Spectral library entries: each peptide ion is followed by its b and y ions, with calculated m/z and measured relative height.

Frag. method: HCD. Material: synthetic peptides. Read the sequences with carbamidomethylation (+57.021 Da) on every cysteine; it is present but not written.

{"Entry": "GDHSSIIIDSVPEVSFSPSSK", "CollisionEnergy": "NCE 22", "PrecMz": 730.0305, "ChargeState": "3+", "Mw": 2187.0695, "data": [[147.113, 10, "y1+"], [234.145, 5, "y2+"], [321.177, 5, "y3+"], [355.677, 5, "b7++"], [412.219, 32, "b8++"], [418.230, 60, "y4+"], [469.733, 43, "b9++"], [505.262, 54, "y5+"], [513.249, 141, "b10++"], [532.767, 1000, "y10++"], [562.783, 53, "b11++"], [582.301, 19, "y11++"], [597.263, 27, "b6+"], [652.330, 43, "y6+"], [675.830, 11, "b13++"], [683.330, 16, "y13++"], [710.347, 88, "b7+"], [725.365, 22, "b14++"], [739.362, 79, "y7+"], [768.881, 12, "b15++"], [823.431, 41, "b8+"], [838.430, 52, "y8+"], [885.931, 8, "b17++"], [938.458, 34, "b9+"], [967.473, 24, "y9+"], [1021.489, 8, "b20++"], [1025.490, 80, "b10+"], [1064.526, 579, "y10+"], [1124.558, 98, "b11+"]]}

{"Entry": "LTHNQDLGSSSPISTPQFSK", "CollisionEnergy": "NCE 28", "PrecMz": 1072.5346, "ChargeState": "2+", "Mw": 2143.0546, "data": [[234.145, 83, "y2+"], [352.198, 140, "b3+"], [381.213, 160, "y3+"], [466.241, 163, "b4+"], [594.299, 122, "b5+"], [606.325, 1000, "y5+"], [707.372, 192, "y6+"], [709.326, 281, "b6+"], [794.404, 357, "y7+"], [822.410, 284, "b7+"], [879.432, 142, "b8+"], [896.939, 34, "y17++"], [955.966, 56, "b18++"], [965.469, 735, "y18++"], [966.464, 100, "b9+"], [999.482, 70, "b19++"], [1004.541, 396, "y9+"], [1015.993, 146, "y19++"], [1053.496, 77, "b10+"], [1091.573, 148, "y10+"], [1140.528, 146, "b11+"], [1178.605, 124, "y11+"], [1237.581, 20, "b12+"], [1265.637, 95, "y12+"], [1322.659, 346, "y13+"], [1350.665, 164, "b13+"], [1435.743, 156, "y14+"], [1437.697, 87, "b14+"], [1538.745, 122, "b15+"], [1550.770, 55, "y15+"], [1792.871, 26, "y17+"]]}

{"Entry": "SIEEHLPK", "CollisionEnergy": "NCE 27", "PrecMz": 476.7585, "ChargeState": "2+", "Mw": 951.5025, "data": [[147.113, 44, "y1+"], [201.123, 322, "b2+"], [244.166, 281, "y2+"], [247.658, 3, "y4++"], [330.166, 38, "b3+"], [357.250, 87, "y3+"], [376.701, 111, "y6++"], [433.243, 122, "y7++"], [459.209, 9, "b4+"], [494.309, 77, "y4+"], [596.267, 102, "b5+"], [623.351, 155, "y5+"], [709.352, 163, "b6+"], [752.394, 1000, "y6+"], [806.404, 16, "b7+"], [865.478, 14, "y7+"]]}

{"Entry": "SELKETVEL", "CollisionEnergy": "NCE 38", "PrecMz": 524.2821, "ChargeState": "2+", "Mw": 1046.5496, "data": [[132.102, 1000, "y1+"], [217.082, 432, "b2+"], [330.166, 157, "b3+"], [458.261, 154, "b4+"], [587.304, 250, "b5+"], [688.351, 365, "b6+"]]}

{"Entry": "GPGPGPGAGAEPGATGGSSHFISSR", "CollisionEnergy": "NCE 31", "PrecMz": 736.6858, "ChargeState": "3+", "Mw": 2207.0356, "data": [[155.081, 284, "b2+"], [175.119, 99, "y1+"], [212.103, 176, "b3+"], [262.151, 45, "y2+"], [309.156, 219, "b4+"], [349.183, 258, "y3+"], [366.177, 330, "b5+"], [373.701, 166, "y6++"], [417.217, 71, "y7++"], [460.733, 59, "y8++"], [462.267, 235, "y4+"], [489.244, 111, "y9++"], [517.754, 223, "y10++"], [520.251, 52, "b7+"], [568.278, 406, "y11++"], [591.289, 112, "b8+"], [603.797, 117, "y12++"], [609.336, 306, "y5+"], [632.307, 64, "y13++"], [648.310, 65, "b9+"], [680.834, 1000, "y14++"], [719.347, 200, "b10+"], [745.355, 79, "y15++"], [746.394, 185, "y6+"], [780.874, 30, "y16++"], [800.361, 93, "b20++"], [809.384, 186, "y17++"], [833.426, 162, "y7+"], [844.903, 60, "y18++"], [848.390, 524, "b11+"], [873.414, 45, "y19++"], [873.895, 59, "b21++"], [920.458, 100, "y8+"], [921.940, 287, "y20++"], [930.437, 24, "b22++"], [950.451, 91, "y21++"], [977.480, 161, "y9+"], [998.977, 58, "y22++"], [1002.464, 142, "b13+"], [1017.469, 25, "b24++"], [1027.488, 113, "y23++"], [1034.501, 416, "y10+"], [1073.501, 114, "b14+"], [1135.549, 296, "y11+"], [1206.586, 50, "y12+"], [1263.608, 79, "y13+"], [1360.660, 241, "y14+"]]}

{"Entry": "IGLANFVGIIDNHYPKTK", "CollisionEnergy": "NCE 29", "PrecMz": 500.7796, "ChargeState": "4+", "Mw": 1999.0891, "data": [[147.113, 29, "y1+"], [171.113, 44, "b2+"], [248.160, 44, "y2+"], [284.197, 23, "b3+"], [355.234, 20, "b4+"], [372.533, 7, "y9+++"], [376.255, 10, "y3+"], [429.235, 21, "y11+++"], [444.240, 31, "y7++"], [462.258, 13, "y12+++"], [469.277, 105, "b5+"], [473.308, 99, "y4+"], [501.754, 63, "y8++"], [549.295, 20, "y14+++"], [558.296, 201, "y9++"], [614.838, 61, "y10++"], [616.345, 178, "b6+"], [636.372, 38, "y5+"], [643.349, 1000, "y11++"], [692.883, 112, "y12++"], [766.417, 22, "y13++"], [772.435, 16, "b8+"], [773.430, 25, "y6+"], [823.438, 31, "y14++"], [858.957, 33, "y15++"], [887.473, 34, "y7+"], [1002.500, 37, "y8+"], [1115.584, 21, "y9+"]]}

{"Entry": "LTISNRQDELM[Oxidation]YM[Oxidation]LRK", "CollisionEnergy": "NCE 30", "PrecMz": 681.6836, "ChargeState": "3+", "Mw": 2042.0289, "data": [[147.113, 199, "y1+"], [215.139, 455, "b2+"], [493.762, 105, "y7++"], [529.267, 57, "b9++"], [558.283, 108, "y8++"], [726.397, 320, "y5+"], [858.414, 791, "y13++"], [873.432, 187, "y6+"], [914.956, 1000, "y14++"], [965.480, 419, "y15++"], [1057.527, 193, "b9+"]]}

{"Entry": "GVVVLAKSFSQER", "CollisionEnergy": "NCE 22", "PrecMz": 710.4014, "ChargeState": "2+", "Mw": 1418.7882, "data": [[157.097, 53, "b2+"], [175.119, 214, "y1+"], [256.166, 459, "b3+"], [304.162, 57, "y2+"], [355.234, 489, "b4+"], [432.220, 83, "y3+"], [468.318, 397, "b5+"], [476.746, 53, "y8++"], [519.252, 145, "y4+"], [533.288, 244, "y9++"], [539.355, 561, "b6+"], [582.822, 455, "y10++"], [632.356, 333, "y11++"], [666.321, 314, "y5+"], [667.450, 124, "b7+"], [753.353, 1000, "y6+"], [754.482, 174, "b8+"], [881.448, 512, "y7+"], [952.485, 703, "y8+"], [1065.569, 438, "y9+"], [1164.637, 103, "y10+"], [1245.684, 123, "b12+"]]}

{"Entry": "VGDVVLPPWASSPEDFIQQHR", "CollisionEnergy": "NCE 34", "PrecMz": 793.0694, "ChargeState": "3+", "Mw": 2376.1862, "data": [[157.097, 13, "b2+"], [175.119, 92, "y1+"], [272.124, 283, "b3+"], [312.178, 24, "y2+"], [371.193, 194, "b4+"], [440.236, 14, "y3+"], [470.261, 42, "b5+"], [568.295, 67, "y4+"], [585.289, 21, "y9++"], [672.321, 21, "y11++"], [681.379, 24, "y5+"], [707.839, 17, "y12++"], [800.879, 23, "y13++"], [828.448, 106, "y6+"], [849.405, 112, "y14++"], [897.932, 1000, "y15++"], [943.474, 45, "y7+"], [1169.570, 188, "y9+"], [1256.602, 77, "y10+"], [1343.634, 112, "y11+"], [1414.671, 108, "y12+"], [1600.750, 41, "y13+"], [1697.803, 22, "y14+"]]}

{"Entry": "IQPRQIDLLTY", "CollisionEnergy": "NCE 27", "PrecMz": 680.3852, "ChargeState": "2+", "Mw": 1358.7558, "data": [[182.081, 253, "y1+"], [242.150, 367, "b2+"], [283.129, 968, "y2+"], [396.213, 46, "y3+"], [426.240, 204, "b7++"], [482.782, 401, "b8++"], [495.304, 25, "b4+"], [509.297, 7, "y4+"], [511.287, 5, "y8++"], [539.324, 124, "b9++"], [559.814, 27, "y9++"], [589.848, 235, "b10++"], [623.362, 32, "b5+"], [623.843, 5, "y10++"], [736.446, 80, "b6+"], [851.473, 398, "b7+"], [964.557, 637, "b8+"], [1021.568, 11, "y8+"], [1077.641, 1000, "b9+"], [1118.620, 564, "y9+"], [1178.689, 75, "b10+"]]}

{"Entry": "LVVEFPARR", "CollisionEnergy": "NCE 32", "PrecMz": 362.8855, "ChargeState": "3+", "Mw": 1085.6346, "data": [[166.114, 2, "y2++"], [175.119, 506, "y1+"], [201.632, 4, "y3++"], [213.160, 141, "b2+"], [250.159, 405, "y4++"], [312.228, 4, "b3+"], [323.693, 877, "y5++"], [331.220, 17, "y2+"], [388.214, 245, "y6++"], [402.257, 44, "y3+"], [437.748, 1000, "y7++"], [441.271, 3, "b4+"], [487.283, 327, "y8++"], [499.310, 314, "y4+"], [588.339, 3, "b5+"], [646.378, 99, "y5+"], [775.421, 66, "y6+"], [874.489, 9, "y7+"]]}

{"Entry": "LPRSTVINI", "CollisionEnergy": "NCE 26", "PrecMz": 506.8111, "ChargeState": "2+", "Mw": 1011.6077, "data": [[132.102, 127, "y1+"], [211.144, 7, "b2+"], [246.145, 497, "y2+"], [278.166, 4, "b5++"], [327.700, 50, "b6++"], [359.229, 67, "y3+"], [367.245, 11, "b3+"], [384.242, 54, "b7++"], [441.264, 152, "b8++"], [450.269, 19, "y8++"], [454.277, 5, "b4+"], [458.297, 3, "y4+"], [555.325, 38, "b5+"], [654.393, 613, "b6+"], [767.477, 1000, "b7+"], [802.478, 12, "y7+"], [881.520, 347, "b8+"], [899.531, 43, "y8+"]]}

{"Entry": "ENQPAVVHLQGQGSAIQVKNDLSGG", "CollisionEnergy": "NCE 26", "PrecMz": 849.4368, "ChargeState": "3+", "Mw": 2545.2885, "data": [[133.061, 73, "y2+"], [220.093, 156, "y3+"], [244.093, 111, "b2+"], [372.151, 139, "b3+"], [587.304, 71, "b11++"], [690.342, 253, "y7+"], [789.410, 241, "y8+"], [815.421, 49, "b16++"], [904.966, 92, "y18++"], [917.469, 234, "y9+"], [954.500, 103, "y19++"], [1004.035, 83, "y20++"], [1030.553, 118, "y10+"], [1039.553, 68, "y21++"], [1088.079, 1000, "y22++"], [1101.590, 68, "y11+"], [1107.567, 59, "b21++"]]}

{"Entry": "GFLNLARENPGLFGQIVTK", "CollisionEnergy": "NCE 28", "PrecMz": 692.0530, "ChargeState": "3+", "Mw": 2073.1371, "data": [[147.113, 62, "y1+"], [205.097, 305, "b2+"], [248.160, 155, "y2+"], [318.181, 116, "b3+"], [347.229, 91, "y3+"], [396.734, 172, "y7++"], [432.224, 80, "b4+"], [453.276, 22, "y8++"], [460.313, 66, "y4+"], [508.270, 130, "b9++"], [530.313, 602, "y10++"], [545.308, 119, "b5+"], [556.796, 31, "b10++"], [585.307, 400, "b11++"], [587.335, 22, "y11++"], [588.372, 54, "y5+"], [641.849, 203, "b12++"], [645.393, 724, "y6+"], [715.383, 55, "b13++"], [729.907, 97, "y13++"], [765.425, 592, "y14++"], [772.446, 60, "b7+"], [792.461, 1000, "y7+"], [821.967, 306, "y15++"], [878.989, 759, "y16++"], [901.489, 121, "b8+"], [905.545, 259, "y8+"], [935.531, 378, "y17++"], [962.567, 214, "y9+"], [1015.532, 506, "b9+"], [1059.620, 243, "y10+"], [1169.606, 177, "b11+"], [1282.690, 86, "b12+"]]}